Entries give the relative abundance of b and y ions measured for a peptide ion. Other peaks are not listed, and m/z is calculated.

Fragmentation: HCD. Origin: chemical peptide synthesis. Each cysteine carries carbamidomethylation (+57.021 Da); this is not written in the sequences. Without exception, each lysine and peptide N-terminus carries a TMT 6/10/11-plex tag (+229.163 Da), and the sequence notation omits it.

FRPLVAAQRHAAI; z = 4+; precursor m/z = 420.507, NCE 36
> peak 132.102 30 "y1+"
> peak 203.139 11 "y2+"
> peak 267.173 11 "b2++"
> peak 372.242 8 "b4++"
> peak 377.239 2 "b1+"
> peak 421.776 10 "b5++"
> peak 423.598 69 "b9+++"
> peak 457.295 13 "b6++"
> peak 469.284 100 "b10+++"
> peak 492.813 15 "b7++"
> peak 492.963 60 "b11+++"
> peak 516.642 26 "b12+++"
> peak 533.340 2 "b2+"
> peak 556.843 18 "b8++"
> peak 634.893 42 "b9++"
> peak 695.395 4 "y6+"
> peak 703.423 3 "b10++"
> peak 766.432 2 "y7+"

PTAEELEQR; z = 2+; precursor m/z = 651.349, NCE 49
> peak 175.119 100 "y1+"
> peak 303.178 83 "y2+"
> peak 428.271 23 "b2+"
> peak 432.220 7 "y3+"
> peak 499.308 28 "b3+"
> peak 545.304 21 "y4+"
> peak 628.350 47 "b4+"
> peak 674.347 13 "y5+"
> peak 757.393 52 "b5+"
> peak 803.389 5 "y6+"
> peak 870.477 11 "b6+"
> peak 874.427 7 "y7+"
> peak 999.520 4 "b7+"
> peak 1127.578 6 "b8+"

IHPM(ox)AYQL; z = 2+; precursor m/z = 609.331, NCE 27
> peak 132.102 1 "y1+"
> peak 260.160 14 "y2+"
> peak 343.254 6 "b1+"
> peak 362.704 17 "b4++"
> peak 398.223 46 "b5++"
> peak 423.224 5 "y3+"
> peak 479.755 55 "b6++"
> peak 480.313 54 "b2+"
> peak 494.261 2 "y4+"
> peak 543.784 100 "b7++"
> peak 724.401 8 "b4+"
> peak 738.349 18 "y6+"
> peak 795.438 10 "b5+"
> peak 958.502 18 "b6+"

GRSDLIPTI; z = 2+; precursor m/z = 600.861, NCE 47
> peak 132.102 1 "y1+"
> peak 233.150 9 "y2+"
> peak 287.192 17 "b1+"
> peak 323.180 100 "b4++"
> peak 330.202 3 "y3+"
> peak 379.722 7 "b5++"
> peak 436.264 2 "b6++"
> peak 443.286 2 "y4+"
> peak 645.352 22 "b4+"
> peak 758.429 5 "y7+"

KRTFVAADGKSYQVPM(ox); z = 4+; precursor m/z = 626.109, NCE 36
> peak 166.053 28 "y1+"
> peak 263.106 95 "y2+"
> peak 362.174 3 "y3+"
> peak 372.268 1 "b2++"
> peak 449.943 1 "b8+++"
> peak 581.379 1 "b6++"
> peak 588.036 6 "b10+++"
> peak 617.047 11 "b11+++"
> peak 671.401 20 "b12+++"
> peak 674.411 15 "b8++"
> peak 714.088 100 "b13+++"
> peak 747.110 23 "b14+++"
> peak 1006.598 1 "b12++"
> peak 1070.628 1 "b13++"

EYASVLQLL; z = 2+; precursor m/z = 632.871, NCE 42
> peak 132.102 7 "y1+"
> peak 245.186 11 "y2+"
> peak 359.213 20 "b1+"
> peak 522.276 18 "b2+"
> peak 593.313 34 "b3+"
> peak 680.345 100 "b4+"
> peak 779.414 76 "b5+"
> peak 892.498 22 "b6+"
> peak 1020.556 5 "b7+"

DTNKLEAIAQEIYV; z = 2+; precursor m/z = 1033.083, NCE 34
> peak 281.150 6 "y2+"
> peak 345.197 5 "b1+"
> peak 560.288 1 "b3+"
> peak 615.858 41 "b7++"
> peak 672.400 41 "b8++"
> peak 707.919 37 "b9++"
> peak 771.948 49 "b10++"
> peak 836.470 100 "b11++"
> peak 893.012 21 "b12++"
> peak 917.546 2 "b4+"
> peak 974.543 3 "b13++"
> peak 1030.630 3 "b5+"
> peak 1159.672 4 "b6+"
> peak 1230.709 7 "b7+"
> peak 1343.793 5 "b8+"
> peak 1414.831 5 "b9+"
> peak 1542.889 1 "b10+"

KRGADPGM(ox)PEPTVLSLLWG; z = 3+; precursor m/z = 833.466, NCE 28
> peak 262.119 35 "y2+"
> peak 375.203 10 "y3+"
> peak 493.811 16 "b5++"
> peak 644.366 10 "b8++"
> peak 757.414 13 "b10++"
> peak 856.464 10 "b12++"
> peak 905.998 24 "b13++"
> peak 962.540 10 "b14++"
> peak 986.615 16 "b5+"
> peak 1006.056 41 "b15++"
> peak 1062.598 54 "b16++"
> peak 1119.140 100 "b17++"

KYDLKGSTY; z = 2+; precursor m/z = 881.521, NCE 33
> peak 182.081 4 "y1+"
> peak 283.129 2 "y2+"
> peak 587.428 36 "b1+"
> peak 668.434 49 "b5++"
> peak 696.945 25 "b6++"
> peak 740.461 32 "b7++"
> peak 750.491 10 "b2+"
> peak 784.440 16 "y5+"
> peak 790.984 35 "b8++"
> peak 865.518 100 "b3+"
> peak 897.524 80 "y6+"
> peak 978.602 9 "b4+"
> peak 1012.551 8 "y7+"
> peak 1175.615 18 "y8+"

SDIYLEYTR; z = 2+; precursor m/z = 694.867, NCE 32
> peak 175.119 79 "y1+"
> peak 276.167 13 "y2+"
> peak 317.202 21 "b1+"
> peak 432.229 100 "b2+"
> peak 439.230 60 "y3+"
> peak 545.313 37 "b3+"
> peak 568.273 9 "y4+"
> peak 681.357 11 "y5+"
> peak 708.377 57 "b4+"
> peak 821.461 48 "b5+"
> peak 844.420 23 "y6+"
> peak 950.503 99 "b6+"
> peak 957.504 70 "y7+"
> peak 1072.531 14 "y8+"
> peak 1113.567 23 "b7+"
> peak 1214.614 19 "b8+"

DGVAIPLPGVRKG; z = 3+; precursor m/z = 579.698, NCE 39
> peak 345.197 100 "b1+"
> peak 402.219 3 "b2+"
> peak 421.774 13 "y6++"
> peak 433.297 8 "y2+"
> peak 478.316 3 "y7++"
> peak 501.287 15 "b3+"
> peak 526.843 27 "y8++"
> peak 572.324 50 "b4+"
> peak 583.385 4 "y9++"
> peak 618.903 4 "y10++"
> peak 652.898 2 "b11++"
> peak 685.408 44 "b5+"
> peak 696.948 32 "y12++"
> peak 745.488 3 "y5+"
> peak 782.461 6 "b6+"
> peak 842.541 21 "y6+"
> peak 895.545 8 "b7+"
> peak 955.625 2 "y7+"
> peak 1052.678 45 "y8+"
> peak 1165.762 3 "y9+"